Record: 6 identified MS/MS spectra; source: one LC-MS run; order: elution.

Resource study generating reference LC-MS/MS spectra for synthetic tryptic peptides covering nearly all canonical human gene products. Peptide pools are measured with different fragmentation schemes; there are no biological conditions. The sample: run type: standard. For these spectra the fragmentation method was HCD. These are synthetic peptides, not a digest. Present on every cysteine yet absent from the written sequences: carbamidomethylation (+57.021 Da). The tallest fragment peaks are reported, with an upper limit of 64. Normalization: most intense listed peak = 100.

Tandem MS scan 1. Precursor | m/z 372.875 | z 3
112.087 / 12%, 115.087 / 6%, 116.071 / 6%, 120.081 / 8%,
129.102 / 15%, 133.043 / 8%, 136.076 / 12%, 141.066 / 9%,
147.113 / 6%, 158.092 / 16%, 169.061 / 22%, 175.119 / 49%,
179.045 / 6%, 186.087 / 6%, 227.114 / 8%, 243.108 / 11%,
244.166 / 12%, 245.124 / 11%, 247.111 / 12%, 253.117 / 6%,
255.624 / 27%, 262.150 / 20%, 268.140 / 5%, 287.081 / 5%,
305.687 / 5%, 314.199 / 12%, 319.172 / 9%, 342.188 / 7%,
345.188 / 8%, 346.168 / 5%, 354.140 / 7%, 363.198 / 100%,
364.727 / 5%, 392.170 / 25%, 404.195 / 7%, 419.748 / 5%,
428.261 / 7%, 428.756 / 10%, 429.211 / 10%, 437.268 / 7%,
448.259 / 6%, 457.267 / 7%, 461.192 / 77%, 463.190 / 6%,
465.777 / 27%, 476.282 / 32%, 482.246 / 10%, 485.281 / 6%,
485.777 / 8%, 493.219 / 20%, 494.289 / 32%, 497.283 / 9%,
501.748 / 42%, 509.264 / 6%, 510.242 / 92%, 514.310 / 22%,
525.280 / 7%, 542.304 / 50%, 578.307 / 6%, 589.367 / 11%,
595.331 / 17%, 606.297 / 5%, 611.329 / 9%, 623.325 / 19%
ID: EGGQRLLTSR, secure, 99%
Calculated mass: 1115.6047 Da
Peak annotations:
ion	m/z
y1	175.119
y2	262.150
y3	363.198
y4	476.282
y5	589.367
y7^2	437.268
y8^2	465.777
y9^2	494.289
y1-NH3	158.092
y2-NH3	245.124
y3-H2O	345.188
y3-NH3	346.168
y6-NH3^2	364.727
y7-H2O^2	428.261
y7-NH3^2	428.756
y8-NH3^2	457.267
y9-H2O^2	485.281
y9-NH3^2	485.777
b2-H2O	169.061
b4-H2O	354.140
b5-H2O	510.242
b5-H2O^2	255.624
b6-H2O	623.325
int(GQ)	186.087
int(GGQ)	243.108
int(GQR)	342.188
R-NH3 immonium	112.087

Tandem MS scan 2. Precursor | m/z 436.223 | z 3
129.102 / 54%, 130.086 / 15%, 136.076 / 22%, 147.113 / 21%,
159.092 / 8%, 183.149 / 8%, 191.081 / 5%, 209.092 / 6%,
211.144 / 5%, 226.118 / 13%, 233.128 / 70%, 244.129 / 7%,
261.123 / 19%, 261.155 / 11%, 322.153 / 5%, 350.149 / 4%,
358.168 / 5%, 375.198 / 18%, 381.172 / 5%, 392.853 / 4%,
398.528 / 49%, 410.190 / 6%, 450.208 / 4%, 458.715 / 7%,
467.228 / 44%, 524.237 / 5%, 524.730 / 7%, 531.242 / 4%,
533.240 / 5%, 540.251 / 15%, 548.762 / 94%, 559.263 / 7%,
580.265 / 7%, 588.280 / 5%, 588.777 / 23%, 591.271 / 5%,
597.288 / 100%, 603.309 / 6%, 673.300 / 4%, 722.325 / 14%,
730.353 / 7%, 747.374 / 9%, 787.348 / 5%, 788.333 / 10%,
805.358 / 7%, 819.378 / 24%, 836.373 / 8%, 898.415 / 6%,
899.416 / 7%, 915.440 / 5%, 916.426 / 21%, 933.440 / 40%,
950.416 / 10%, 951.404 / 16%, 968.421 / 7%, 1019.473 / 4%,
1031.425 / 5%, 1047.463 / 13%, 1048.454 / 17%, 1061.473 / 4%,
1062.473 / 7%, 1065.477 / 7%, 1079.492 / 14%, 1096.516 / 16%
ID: IPYWRTDNNK, secure, 99%
Calculated mass: 1305.6466 Da
Peak annotations:
ion	m/z
y1	147.113
y2	261.155
y3	375.198
y5	591.271
y6	747.374
y7^2	467.228
y8	1096.516
y8^2	548.762
y9^2	597.288
y9^3	398.528
b2	211.144
y1-H2O	129.102
y1-NH3	130.086
y2-NH3	244.129
y3-NH3	358.168
y6-NH3	730.353
y7-NH3	916.426
y7-NH3^2	458.715
y8-NH3	1079.492
y8-NH3^2	540.251
y9-H2O^2	588.280
y9-NH3^2	588.777
b7-NH3	915.440
a2	183.149
int(PY-CO)	233.128
int(PY)	261.123
int(YW-CO)	322.153
int(YW)	350.149
int(WRTD)	559.263
int(PYWRTD)	819.378
Y immonium	136.076
W immonium	159.092

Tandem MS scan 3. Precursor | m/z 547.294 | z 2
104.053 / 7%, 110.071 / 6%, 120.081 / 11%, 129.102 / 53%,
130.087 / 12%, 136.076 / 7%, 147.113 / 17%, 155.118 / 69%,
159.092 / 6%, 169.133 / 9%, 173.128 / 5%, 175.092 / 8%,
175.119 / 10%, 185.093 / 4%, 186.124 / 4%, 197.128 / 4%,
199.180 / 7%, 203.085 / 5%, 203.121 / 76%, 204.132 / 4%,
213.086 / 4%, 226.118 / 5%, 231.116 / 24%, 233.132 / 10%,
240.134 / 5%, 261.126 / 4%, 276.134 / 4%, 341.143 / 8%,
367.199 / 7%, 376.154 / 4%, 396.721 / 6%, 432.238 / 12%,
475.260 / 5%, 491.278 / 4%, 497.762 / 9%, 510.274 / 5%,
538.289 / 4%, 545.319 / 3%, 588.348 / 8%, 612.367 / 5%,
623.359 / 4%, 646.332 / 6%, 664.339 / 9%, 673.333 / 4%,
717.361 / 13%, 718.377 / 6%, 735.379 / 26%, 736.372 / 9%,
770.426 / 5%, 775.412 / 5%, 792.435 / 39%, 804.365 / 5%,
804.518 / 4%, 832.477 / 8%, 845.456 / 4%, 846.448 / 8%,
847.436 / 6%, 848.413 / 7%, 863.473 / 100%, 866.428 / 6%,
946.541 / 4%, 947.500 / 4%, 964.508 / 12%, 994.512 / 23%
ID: VMAGFLRGDK, secure, 99%
Calculated mass: 1092.5750 Da
Peak annotations:
ion	m/z
y1	147.113
y4	475.260
y5	588.348
y7	792.435
y7^2	396.721
y8	863.473
y8^2	432.238
y9	994.512
y9^2	497.762
b2	231.116
y1-H2O	129.102
y1-NH3	130.087
y7-NH3	775.412
y8-H2O	845.456
y8-NH3	846.448
a2	203.121
p-H2O^2	538.289
int(MA)	203.085
int(AGF)	276.134
M immonium	104.053
F immonium	120.081

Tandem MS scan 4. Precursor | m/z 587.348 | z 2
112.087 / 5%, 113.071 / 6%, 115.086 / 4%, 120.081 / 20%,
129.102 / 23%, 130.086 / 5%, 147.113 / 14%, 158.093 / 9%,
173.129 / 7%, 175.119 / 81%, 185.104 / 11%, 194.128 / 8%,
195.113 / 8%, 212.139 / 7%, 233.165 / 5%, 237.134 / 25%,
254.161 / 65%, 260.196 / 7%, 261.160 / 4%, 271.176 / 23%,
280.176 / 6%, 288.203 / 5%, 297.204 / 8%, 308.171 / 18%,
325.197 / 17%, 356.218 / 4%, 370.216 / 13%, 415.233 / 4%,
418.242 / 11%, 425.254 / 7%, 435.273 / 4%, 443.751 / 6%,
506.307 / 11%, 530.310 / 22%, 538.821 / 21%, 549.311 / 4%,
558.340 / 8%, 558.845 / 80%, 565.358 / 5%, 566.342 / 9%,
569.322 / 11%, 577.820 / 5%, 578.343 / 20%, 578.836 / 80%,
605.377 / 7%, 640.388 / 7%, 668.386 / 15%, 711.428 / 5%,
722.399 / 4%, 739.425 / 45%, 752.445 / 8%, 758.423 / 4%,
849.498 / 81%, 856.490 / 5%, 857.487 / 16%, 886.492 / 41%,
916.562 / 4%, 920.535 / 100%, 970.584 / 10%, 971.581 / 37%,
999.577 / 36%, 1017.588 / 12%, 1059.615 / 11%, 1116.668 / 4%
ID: PRAPFVAFLR, secure, 99%
Calculated mass: 1172.6818 Da
Peak annotations:
ion	m/z
y1	175.119
y2	288.203
y3	435.273
y4	506.307
y5	605.377
y6	752.445
y7	849.498
y7^2	425.254
y8	920.535
y9^2	538.821
b2	254.161
b3	325.197
b5	569.322
b6	668.386
b7	739.425
b7^2	370.216
b8	886.492
b8^2	443.751
b9	999.577
y1-NH3	158.093
y2-NH3	271.176
y3-NH3	418.242
y9-NH3	1059.615
y9-NH3^2	530.310
b2-NH3	237.134
b3-NH3	308.171
b7-NH3	722.399
a3	297.204
a6	640.388
a7	711.428
a9	971.581
p-H2O^2	578.343
p-NH3^2	578.836
int(FL-CO)	233.165
int(FL)	261.160
int(APFV)	415.233
R-NH3 immonium	112.087
F immonium	120.081

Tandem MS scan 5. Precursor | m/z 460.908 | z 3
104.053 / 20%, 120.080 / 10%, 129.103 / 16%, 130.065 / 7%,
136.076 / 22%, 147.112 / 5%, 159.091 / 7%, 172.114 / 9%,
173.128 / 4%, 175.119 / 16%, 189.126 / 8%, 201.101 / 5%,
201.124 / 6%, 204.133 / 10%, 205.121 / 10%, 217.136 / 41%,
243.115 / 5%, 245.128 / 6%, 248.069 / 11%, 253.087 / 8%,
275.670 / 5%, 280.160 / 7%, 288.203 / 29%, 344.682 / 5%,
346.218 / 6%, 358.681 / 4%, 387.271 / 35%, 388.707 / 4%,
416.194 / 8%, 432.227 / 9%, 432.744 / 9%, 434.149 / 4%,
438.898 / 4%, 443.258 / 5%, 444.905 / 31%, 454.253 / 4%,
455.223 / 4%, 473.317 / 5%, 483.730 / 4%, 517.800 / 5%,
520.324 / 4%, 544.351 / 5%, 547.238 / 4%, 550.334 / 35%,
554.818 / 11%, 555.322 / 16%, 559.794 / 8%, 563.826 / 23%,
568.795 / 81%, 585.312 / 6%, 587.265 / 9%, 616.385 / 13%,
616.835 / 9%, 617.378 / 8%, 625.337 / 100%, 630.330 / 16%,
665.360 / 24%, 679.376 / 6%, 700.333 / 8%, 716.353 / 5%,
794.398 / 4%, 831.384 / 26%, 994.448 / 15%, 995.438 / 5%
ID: MIRWEDYVLR, secure, 99%
Calculated mass: 1379.7020 Da
Peak annotations:
ion	m/z
y1	175.119
y2	288.203
y3	387.271
y4	550.334
y4^2	275.670
y5	665.360
y6	794.398
y8^2	568.795
y9^2	625.337
b5	716.353
b5^2	358.681
b6	831.384
b6^2	416.194
b7	994.448
y8-H2O^2	559.794
a2	217.136
int(IRWE)	585.312
M immonium	104.053
Y immonium	136.076
W immonium	159.091

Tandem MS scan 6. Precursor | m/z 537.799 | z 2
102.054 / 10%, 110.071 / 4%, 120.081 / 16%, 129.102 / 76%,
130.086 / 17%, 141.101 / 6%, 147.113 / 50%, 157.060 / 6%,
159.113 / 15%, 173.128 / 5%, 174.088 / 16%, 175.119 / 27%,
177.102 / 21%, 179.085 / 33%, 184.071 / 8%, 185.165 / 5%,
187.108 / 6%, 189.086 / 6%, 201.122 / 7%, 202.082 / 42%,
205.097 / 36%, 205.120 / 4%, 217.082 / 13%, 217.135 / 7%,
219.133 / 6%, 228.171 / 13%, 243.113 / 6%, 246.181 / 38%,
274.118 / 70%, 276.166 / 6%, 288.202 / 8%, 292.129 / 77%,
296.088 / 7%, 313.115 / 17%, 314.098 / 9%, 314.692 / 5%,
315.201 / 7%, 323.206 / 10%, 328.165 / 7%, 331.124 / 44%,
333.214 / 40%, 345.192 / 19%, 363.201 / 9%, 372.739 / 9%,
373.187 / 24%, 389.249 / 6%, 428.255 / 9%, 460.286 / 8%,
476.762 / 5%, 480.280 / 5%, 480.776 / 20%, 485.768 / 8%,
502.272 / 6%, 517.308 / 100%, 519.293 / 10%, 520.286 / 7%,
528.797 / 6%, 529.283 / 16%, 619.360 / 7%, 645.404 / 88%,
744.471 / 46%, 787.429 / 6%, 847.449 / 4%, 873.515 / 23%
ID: NSEVKGALTR, secure, 99%
Calculated mass: 1073.5829 Da
Peak annotations:
ion	m/z
y1	175.119
y2	276.166
y3	389.249
y4	460.286
y5	517.308
y6	645.404
y6^2	323.206
y7	744.471
y7^2	372.739
y8	873.515
y9^2	480.776
b2	202.082
b3	331.124
y6-NH3^2	314.692
y8-H2O^2	428.255
b2-H2O	184.071
b3-H2O	313.115
b3-NH3	314.098
a2	174.088
p-H2O^2	528.797
p-NH3^2	529.283
int(SE-CO)	189.086
int(SE)	217.082
int(VK)	228.171
E immonium	102.054